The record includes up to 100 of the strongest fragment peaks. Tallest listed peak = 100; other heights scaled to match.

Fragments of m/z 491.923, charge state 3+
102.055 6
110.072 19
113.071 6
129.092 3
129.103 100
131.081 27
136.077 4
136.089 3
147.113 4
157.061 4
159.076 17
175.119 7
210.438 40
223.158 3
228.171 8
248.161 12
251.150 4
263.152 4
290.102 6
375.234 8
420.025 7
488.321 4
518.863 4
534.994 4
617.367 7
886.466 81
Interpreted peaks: y(1) +R 175.119; y(3) +TV 375.234; y(4) +L 488.321; y(5) +E 617.367; y(8) +PGD 886.466; b(2) +AS 159.076; a(2) 131.081; SSD internal 290.102; E immonium 102.055
Peptide candidates:
- ASSDVKPGDELTVR: 0.90
Explained intensity: 41%; Bond coverage: 6 of 13; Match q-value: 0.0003; Protein's organism: Bacillus subtilis; Order not shown by the fragments: A1-S2, S3-K6, P7-D9, T12-V13

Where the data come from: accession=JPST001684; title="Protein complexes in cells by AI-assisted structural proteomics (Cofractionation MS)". Taxonomy: Bacillus subtilis subsp. subtilis str. 168. Experimental condition: strain: 168. Proteolysis: trypsin. Instrument | Q Exactive.